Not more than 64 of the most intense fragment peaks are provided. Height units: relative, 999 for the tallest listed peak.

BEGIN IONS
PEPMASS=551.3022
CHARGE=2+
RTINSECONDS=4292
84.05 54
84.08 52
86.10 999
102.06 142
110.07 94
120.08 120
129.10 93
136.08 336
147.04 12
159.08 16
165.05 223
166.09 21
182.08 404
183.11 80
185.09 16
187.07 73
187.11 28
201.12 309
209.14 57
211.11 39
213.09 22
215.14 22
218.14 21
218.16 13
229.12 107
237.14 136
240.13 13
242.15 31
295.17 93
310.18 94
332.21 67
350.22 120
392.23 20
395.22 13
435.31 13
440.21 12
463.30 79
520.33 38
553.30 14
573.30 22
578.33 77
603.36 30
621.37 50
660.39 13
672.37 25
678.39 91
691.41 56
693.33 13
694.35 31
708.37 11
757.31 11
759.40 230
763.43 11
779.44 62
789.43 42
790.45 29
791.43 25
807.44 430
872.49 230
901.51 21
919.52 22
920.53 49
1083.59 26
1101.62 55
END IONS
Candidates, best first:
- HVILGTGELY (99%)
Chemical formula: C51H80N12O15 | Monoisotopic mass: 1100.5866 Da | Intensity explained: 61% | Cleavages seen: 8 of 9 | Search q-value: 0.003 | Source protein: 116 kDa U5 small nuclear ribonucleoprotein component (EFTUD2, Q15029) | Residues: 627-636 | Taxon: Homo sapiens | Precursor neutral mass: 1100.590 Da
Peak identities: y1 at 182.08 | y2 at 295.17 | b2 at 237.14 | b3 at 350.22 | b4 at 463.30 | b5 at 520.33 | b6 at 621.37 | b7 at 678.39 | b8 at 807.44 | b9 at 920.53 | b3-18 at 332.21 | b6-18 at 603.36 | b7-18 at 660.39 | b8-18 at 789.43 | b8-18^2 at 395.22 | a2 at 209.14 | a4 at 435.31 | a8 at 779.44 | internal-GT at 159.08 | internal-GE at 187.07 | imm. E-18 at 84.05 | imm. L/I at 86.10 | imm. E at 102.06 | imm. H at 110.07 | imm. Y at 136.08

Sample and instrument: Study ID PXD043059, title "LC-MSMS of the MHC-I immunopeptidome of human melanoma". Origin (species): Homo sapiens. Experimental condition: extract: MHC class I immunoprecipitated peptides. Digestion enzyme: none used. Instrument for these spectra: orbitrap.